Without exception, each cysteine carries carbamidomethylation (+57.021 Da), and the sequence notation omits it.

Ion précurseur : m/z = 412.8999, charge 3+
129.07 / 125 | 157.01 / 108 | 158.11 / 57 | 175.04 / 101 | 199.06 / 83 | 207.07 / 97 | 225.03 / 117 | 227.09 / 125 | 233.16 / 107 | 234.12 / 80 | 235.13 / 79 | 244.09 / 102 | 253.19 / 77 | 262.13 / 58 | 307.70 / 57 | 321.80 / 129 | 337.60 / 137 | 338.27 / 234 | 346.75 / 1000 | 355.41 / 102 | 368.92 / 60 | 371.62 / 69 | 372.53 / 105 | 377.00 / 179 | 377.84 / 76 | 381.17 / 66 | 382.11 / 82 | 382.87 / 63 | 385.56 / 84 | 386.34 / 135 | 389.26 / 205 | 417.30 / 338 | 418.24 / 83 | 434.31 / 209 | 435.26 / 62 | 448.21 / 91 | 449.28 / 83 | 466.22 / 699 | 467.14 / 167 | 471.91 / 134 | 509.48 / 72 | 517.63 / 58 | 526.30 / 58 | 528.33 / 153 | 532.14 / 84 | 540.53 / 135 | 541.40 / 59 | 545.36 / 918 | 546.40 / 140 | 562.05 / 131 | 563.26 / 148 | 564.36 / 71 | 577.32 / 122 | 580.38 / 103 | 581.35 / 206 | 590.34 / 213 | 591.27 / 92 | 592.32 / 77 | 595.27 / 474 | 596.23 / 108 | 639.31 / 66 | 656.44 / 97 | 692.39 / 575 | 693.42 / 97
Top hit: RLFKPEQYR
Reliability: secure
Formula: C57H89N17O14 | Theoretical neutral mass: 1235.6775 Da | Precursor error: +0.3 ppm | Backbone bonds with an ion: 6 of 8 | Order not fixed by the main ion series: R1-F3
Explained peaks:
175.04 y1 +R
338.27 y2 +Y
466.22 y3 +Q
595.27 y4 +E
692.39 y5 +P
346.75 y5 2+
417.30 b3 +RLF
545.36 b4 +K
321.80 b5 2+ +P
386.34 b6 2+ +E
448.21 y3-H2O
253.19 b2-NH3
389.26 a3
418.24 b3 isotope
467.14 y3 isotope
546.40 b4 isotope
596.23 y4 isotope
693.42 y5 isotope

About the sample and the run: Digestion of the proteins employed trypsin. Fragment tolerance: 0.5 m/z.